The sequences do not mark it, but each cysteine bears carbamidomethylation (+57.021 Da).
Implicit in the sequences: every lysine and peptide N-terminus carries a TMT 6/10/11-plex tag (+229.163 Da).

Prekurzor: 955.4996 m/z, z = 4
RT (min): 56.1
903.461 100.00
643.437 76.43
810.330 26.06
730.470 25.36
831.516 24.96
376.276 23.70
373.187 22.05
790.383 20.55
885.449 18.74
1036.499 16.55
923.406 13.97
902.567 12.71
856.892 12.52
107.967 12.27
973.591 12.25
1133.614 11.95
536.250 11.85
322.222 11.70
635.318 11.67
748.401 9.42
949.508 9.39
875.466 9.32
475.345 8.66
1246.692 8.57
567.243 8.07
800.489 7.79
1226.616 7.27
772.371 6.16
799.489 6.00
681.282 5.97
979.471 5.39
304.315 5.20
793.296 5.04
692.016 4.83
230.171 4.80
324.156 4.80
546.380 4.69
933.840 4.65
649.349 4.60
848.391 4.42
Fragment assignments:
376.276 → y1 +K
475.345 → y2 +V
546.380 → y3 +A
643.437 → y4 +P
322.222 → y4^2
730.470 → y5 +S
831.516 → y6 +T
973.591 → y8 +AA
1133.614 → y9 +C
1246.692 → y10 +L
790.383 → b5
903.461 → b6 +L
1226.616 → b9 +PPE
772.371 → b5-H2O
885.449 → b6-H2O
875.466 → a6
324.156 → internal-PPE
373.187 → internal-PFQ
536.250 → internal-PFQY
567.243 → internal-PPENE
635.318 → internal-PFQYV
681.282 → internal-PPENEN
748.401 → internal-PFQYVL
230.171 → whole tag
Proposed peptides: {"QEESSLPPENENEILPFQYVLCAATSPAVK": "90%"}
Molecular formula: C164[13C]8H270N38[15N]2O55S
Monoisotopic mass: 3817.9490 Da
Mass error: +5.3 ppm
Bonds covered: 12 of 29
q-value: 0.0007
Taxon: Rattus norvegicus
Residues the ladder does not order: Q1-S5, P7-E9, N10-V20

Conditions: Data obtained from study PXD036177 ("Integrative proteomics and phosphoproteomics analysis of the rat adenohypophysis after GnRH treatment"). The sample derives from Rattus norvegicus. Recorded for this sample: material: adenohypophysis; multiplexed conditions: negative control and GnRH (gonadorelin) treated. Proteolysis: trypsin. The peptide ions were fragmented by HCD; the mass spectrometer was Q Exactive HF.